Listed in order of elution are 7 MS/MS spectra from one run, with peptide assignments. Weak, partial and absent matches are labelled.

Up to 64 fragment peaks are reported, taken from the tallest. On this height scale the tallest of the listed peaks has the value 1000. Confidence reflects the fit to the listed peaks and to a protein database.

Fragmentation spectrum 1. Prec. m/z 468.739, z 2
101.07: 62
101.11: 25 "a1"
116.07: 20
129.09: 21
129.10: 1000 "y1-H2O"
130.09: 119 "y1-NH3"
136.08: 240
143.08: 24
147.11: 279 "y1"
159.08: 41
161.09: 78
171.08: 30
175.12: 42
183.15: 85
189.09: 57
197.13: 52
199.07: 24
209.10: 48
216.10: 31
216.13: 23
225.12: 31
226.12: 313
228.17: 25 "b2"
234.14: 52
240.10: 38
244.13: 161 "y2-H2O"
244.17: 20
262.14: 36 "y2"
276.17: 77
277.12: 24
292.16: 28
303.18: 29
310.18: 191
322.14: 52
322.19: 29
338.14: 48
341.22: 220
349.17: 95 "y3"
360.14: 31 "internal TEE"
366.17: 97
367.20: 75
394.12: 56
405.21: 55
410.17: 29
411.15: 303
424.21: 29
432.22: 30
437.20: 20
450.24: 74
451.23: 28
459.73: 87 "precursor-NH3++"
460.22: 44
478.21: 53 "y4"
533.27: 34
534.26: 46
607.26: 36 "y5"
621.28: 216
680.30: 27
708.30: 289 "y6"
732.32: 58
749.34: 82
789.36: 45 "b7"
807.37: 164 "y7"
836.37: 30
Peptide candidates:
1. KVTEESDK at M+1: confident
Elemental formula: C38H66N10O17
Monoisotopic mass: 934.4607 Da
Order not fixed by the main ion series: none

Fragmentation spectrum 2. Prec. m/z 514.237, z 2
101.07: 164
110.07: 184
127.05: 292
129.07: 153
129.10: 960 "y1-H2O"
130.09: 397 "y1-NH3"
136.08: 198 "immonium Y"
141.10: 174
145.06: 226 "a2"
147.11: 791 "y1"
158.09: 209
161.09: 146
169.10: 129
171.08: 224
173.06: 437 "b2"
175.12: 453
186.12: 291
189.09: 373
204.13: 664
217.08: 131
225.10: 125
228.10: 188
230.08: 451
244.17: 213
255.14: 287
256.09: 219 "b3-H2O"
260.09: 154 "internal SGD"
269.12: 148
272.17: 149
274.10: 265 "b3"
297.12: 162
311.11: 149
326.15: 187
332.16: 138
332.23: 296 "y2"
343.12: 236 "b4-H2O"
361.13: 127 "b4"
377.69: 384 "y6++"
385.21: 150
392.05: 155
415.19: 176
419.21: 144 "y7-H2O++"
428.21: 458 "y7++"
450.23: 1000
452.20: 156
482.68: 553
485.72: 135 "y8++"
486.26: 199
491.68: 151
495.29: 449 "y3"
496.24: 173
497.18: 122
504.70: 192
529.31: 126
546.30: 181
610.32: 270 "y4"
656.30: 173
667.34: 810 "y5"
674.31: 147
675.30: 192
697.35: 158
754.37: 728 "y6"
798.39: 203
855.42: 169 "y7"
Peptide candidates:
1. GDTSGDYK(+57.02)K: likely

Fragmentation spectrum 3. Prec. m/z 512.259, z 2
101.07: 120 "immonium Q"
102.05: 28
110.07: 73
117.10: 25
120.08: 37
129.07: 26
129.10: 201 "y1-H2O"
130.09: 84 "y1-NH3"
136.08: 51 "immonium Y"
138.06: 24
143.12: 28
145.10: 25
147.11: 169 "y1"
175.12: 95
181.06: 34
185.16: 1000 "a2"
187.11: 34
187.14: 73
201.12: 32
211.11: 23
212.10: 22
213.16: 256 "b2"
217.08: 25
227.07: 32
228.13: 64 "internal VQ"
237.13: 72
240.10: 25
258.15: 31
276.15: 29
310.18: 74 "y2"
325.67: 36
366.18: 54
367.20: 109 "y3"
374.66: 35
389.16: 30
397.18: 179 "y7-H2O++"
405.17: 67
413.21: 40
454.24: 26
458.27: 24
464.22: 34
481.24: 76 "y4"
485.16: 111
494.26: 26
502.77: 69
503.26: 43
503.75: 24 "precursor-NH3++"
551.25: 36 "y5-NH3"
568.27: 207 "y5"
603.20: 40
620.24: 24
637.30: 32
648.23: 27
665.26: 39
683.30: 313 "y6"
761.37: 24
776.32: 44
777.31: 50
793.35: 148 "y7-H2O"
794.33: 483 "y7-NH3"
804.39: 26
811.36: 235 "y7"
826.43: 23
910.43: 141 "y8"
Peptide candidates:
1. IVQN(+0.98)SNGYK: confident
Elemental formula: C44H70N12O16
Monoisotopic mass: 1022.5033 Da
Order not fixed by the main ion series: none

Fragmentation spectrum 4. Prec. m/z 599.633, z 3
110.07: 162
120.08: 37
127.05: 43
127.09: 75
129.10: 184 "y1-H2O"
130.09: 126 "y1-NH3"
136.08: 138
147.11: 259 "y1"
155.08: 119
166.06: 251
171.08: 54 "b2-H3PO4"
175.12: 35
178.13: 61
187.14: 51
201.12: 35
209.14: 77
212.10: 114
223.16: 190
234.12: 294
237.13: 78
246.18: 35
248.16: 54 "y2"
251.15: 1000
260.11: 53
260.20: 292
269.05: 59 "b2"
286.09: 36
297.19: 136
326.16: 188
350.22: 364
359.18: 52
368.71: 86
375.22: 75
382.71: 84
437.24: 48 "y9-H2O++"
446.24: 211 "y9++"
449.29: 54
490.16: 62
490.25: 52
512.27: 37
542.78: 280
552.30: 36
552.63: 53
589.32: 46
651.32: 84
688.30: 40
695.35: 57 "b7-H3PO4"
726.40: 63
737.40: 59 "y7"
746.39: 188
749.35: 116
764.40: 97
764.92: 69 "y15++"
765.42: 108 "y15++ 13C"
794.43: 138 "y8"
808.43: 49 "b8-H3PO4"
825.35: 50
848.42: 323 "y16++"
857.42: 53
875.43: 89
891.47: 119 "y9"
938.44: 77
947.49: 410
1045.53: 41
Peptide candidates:
1. TS(+79.97)PGRVDLPGSSTTLTK: confident
Elemental formula: C72H126N21O30P
Monoisotopic mass: 1795.8717 Da
Order not fixed by the main ion series: P3-L8, S11-L15

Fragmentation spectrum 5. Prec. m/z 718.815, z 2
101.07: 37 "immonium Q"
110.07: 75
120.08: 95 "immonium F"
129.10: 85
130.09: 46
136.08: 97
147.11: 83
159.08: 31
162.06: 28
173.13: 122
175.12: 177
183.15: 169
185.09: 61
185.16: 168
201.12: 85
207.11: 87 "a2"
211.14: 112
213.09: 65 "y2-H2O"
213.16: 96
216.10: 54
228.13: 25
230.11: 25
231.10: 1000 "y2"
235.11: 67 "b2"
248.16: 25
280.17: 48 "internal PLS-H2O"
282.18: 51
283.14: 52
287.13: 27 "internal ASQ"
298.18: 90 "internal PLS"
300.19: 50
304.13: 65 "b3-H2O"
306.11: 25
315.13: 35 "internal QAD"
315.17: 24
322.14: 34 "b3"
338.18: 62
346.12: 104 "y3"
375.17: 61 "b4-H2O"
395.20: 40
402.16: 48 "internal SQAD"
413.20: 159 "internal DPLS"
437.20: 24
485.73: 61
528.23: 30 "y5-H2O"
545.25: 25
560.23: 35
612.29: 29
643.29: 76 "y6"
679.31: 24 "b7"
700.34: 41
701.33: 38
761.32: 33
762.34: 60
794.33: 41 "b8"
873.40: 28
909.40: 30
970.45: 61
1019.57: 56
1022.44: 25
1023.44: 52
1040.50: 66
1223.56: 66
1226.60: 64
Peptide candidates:
1. SFSASQADPLSDPD: probable
Elemental formula: C60H89N15O26
Monoisotopic mass: 1435.6103 Da
Cleavage: one end was not made by the enzyme
Order not fixed by the main ion series: S1-F2, A4-A7, P9-S11, P13-D14

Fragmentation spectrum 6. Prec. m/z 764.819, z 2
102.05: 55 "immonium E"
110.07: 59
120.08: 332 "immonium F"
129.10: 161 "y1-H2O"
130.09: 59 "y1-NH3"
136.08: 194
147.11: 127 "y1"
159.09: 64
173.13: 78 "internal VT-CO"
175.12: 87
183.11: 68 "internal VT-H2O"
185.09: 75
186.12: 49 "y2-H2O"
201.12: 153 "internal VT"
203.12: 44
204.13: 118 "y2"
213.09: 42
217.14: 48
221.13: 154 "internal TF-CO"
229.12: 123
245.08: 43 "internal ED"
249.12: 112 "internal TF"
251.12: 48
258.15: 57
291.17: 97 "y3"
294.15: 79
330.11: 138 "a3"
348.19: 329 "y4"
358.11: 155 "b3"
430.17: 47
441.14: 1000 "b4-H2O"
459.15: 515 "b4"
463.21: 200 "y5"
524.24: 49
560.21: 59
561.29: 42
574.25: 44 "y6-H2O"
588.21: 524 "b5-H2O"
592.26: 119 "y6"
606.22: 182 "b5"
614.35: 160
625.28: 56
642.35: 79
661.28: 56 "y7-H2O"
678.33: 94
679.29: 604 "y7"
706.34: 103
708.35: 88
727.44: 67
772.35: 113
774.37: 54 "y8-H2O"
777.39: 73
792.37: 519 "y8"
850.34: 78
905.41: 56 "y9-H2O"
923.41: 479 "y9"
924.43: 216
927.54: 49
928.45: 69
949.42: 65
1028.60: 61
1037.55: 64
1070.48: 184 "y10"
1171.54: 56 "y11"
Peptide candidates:
1. C(+39.99)DVTFMLSEDGSGK: likely

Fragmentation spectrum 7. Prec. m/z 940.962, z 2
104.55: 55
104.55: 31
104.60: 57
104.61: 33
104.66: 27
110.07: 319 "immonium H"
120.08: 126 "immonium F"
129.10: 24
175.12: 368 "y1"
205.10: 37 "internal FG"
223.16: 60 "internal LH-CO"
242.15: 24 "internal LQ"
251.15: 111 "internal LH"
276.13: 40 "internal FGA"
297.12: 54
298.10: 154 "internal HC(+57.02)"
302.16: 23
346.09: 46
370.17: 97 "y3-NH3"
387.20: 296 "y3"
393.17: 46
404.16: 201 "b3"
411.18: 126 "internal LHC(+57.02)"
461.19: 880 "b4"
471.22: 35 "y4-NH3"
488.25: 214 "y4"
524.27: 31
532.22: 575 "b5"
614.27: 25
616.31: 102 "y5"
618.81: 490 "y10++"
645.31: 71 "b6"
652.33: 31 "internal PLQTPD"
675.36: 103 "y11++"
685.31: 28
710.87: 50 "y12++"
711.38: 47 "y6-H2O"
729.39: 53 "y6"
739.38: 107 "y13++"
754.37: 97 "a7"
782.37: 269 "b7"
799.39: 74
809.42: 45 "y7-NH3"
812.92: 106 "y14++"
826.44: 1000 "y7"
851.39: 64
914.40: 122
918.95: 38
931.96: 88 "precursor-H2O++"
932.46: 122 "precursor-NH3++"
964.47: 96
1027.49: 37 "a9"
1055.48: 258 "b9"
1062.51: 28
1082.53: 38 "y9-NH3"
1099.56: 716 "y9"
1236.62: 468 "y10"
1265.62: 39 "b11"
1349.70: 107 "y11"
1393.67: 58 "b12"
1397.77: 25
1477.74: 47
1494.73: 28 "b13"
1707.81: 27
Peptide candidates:
1. C(+39.99)IFGALHC(+57.02)LPLQTPDR: likely

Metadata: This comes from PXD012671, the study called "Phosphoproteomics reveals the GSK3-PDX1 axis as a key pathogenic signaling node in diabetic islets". Organisms in this study: Homo sapiens and Mus musculus. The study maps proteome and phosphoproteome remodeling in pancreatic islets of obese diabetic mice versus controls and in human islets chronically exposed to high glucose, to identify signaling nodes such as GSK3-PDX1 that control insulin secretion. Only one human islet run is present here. The peptides come from proteins digested with trypsin. For these measurements the instrument was Q Exactive and fragmentation was done by HCD.